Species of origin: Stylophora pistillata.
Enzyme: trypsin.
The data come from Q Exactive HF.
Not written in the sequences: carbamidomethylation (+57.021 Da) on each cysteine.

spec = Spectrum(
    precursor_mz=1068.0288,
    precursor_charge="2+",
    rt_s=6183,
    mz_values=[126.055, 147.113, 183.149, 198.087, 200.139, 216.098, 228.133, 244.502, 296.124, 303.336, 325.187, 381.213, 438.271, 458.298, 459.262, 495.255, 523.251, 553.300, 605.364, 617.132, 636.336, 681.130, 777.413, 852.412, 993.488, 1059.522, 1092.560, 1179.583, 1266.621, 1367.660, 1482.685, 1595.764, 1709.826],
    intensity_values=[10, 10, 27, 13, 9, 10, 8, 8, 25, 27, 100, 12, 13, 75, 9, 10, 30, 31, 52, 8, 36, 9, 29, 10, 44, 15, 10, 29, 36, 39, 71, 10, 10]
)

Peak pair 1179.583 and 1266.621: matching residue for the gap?
gap=87.038; residue=serine (S); residue mass=87.032

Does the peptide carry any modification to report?
Yes, as follows: deamidation on N7.

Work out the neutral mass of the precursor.
2134.043 Da, which is the difference m/z − 1.00728 multiplied by 2.

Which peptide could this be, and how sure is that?
QSPININ(+0.98)TSSVSEGDFPTLK
Assignment confidence: confident
Not ruled out: -

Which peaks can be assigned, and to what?
- 147.113: y1
- 458.298: y4
- 605.364: y5
- 777.413: y7
- 993.488: y9
- 1092.560: y10
- 1179.583: y11
- 1266.621: y12
- 1367.660: y13
- 1482.685: y14
- 1595.764: y15
- 1709.826: y16
- 216.098: b2
- 198.087: b2-H2O
- 296.124: b3-NH3
- 523.251: b5-NH3
- 636.336: b6-NH3
- 852.412: b8-NH3
- 1059.522: precursor-NH3^2
- 200.139: int(IN-CO)
- 228.133: int(IN)
- 325.187: int(PIN)
- 438.271: int(PINI)
- 459.262: int(FPTL)
- 553.300: int(PININ(+0.98))

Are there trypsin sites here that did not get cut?
It has none.

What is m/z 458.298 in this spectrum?
The m/z 458.298 peak is y4, meaning the last 4 residues (PTLK), charge 1+.

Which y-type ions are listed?
y1, y4, y5, y7, y9, y10, y11, y12, y13, y14, y15 and y16.

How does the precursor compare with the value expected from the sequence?
Expected m/z 1068.0288; deviation 0.0 ppm.